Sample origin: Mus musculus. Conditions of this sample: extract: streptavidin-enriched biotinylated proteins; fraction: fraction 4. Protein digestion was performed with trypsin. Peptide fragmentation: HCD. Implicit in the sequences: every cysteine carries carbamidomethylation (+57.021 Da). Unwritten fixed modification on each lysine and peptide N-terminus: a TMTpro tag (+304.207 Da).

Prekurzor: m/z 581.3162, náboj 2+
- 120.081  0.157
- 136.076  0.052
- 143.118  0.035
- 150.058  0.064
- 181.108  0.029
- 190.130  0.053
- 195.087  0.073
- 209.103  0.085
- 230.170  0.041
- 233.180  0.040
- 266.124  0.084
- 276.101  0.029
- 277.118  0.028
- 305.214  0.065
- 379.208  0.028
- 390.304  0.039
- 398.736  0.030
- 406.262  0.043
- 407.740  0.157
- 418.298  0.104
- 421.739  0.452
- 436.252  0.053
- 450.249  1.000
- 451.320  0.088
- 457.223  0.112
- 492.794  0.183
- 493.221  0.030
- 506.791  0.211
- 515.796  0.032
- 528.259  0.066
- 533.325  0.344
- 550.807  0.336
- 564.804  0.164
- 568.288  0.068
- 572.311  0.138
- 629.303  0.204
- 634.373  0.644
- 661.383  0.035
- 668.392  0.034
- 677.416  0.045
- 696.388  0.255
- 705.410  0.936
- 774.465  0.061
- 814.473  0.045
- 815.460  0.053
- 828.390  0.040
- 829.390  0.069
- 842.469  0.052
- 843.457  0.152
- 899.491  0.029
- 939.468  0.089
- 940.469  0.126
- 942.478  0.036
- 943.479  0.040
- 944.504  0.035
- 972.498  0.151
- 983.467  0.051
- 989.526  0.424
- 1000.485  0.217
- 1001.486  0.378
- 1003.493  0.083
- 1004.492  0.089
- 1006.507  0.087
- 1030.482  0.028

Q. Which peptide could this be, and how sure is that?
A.
1. TIDAHGLM (confidence 98%)

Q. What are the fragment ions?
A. [(150.058, "y1"), (181.108, "internal AH-CO"), (195.087, "internal HG"), (209.103, "internal AH"), (266.124, "internal AHG"), (305.214, "whole tag"), (379.208, "internal AHGL"), (406.262, "b1"), (421.739, "b5++"), (450.249, "b6++"), (457.223, "y4"), (506.791, "b7++"), (528.259, "y5"), (572.311, "precursor-H2O++"), (634.373, "b3"), (677.416, "a4"), (705.410, "b4"), (814.473, "a5"), (842.469, "b5"), (899.491, "b6")]

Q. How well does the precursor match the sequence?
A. Calculation gives m/z 581.3165, hence an error of -0.5 ppm.